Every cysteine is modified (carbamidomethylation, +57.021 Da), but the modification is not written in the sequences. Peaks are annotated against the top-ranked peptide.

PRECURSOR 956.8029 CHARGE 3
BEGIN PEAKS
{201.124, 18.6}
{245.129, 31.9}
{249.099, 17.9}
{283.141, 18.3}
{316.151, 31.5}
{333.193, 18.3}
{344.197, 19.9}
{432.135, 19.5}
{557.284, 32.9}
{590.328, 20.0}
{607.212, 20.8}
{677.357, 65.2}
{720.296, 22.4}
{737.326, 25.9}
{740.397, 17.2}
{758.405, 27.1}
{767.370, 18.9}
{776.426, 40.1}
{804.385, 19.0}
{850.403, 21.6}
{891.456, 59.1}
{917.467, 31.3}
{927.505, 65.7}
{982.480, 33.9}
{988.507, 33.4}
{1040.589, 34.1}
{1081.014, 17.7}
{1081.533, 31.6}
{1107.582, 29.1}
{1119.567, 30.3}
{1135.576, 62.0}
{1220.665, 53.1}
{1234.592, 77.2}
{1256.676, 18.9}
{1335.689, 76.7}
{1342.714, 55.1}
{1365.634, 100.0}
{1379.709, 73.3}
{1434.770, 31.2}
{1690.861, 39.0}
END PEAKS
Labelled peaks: 590.33 y5+, 677.36 y6+, 776.43 y7+, 891.46 y8+, 1119.57 y10+, 1234.59 y11+, 1365.63 y12+, 758.41 b8+, 767.37 y14-H2O++, 740.40 b8-H2O+, 316.15 int. SVE
Plausible peptides:
- VLSANTTAPFSVESVMDDIDVSSQLSR [0.90]
Formula: C121H198N32O46S; Calculated monoisotopic mass: 2867.3859 Da; Matched intensity: 33%; Backbone bonds with an ion: 8 of 26; Organism: Saccharomyces cerevisiae; Observed mass: 2867.387 Da; Order not fixed by the main ion series: V1-A8, P9-V15, D18-I19, S23-R27

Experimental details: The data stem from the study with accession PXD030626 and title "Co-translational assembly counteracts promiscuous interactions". The sample derives from Saccharomyces cerevisiae. Conditions of this sample: material: affinity pull-down eluate. Protein digestion was performed with trypsin. Data acquired on Orbitrap Fusion Lumos. Fragment peaks have been charge-reduced to 1+ wherever their charge could be determined.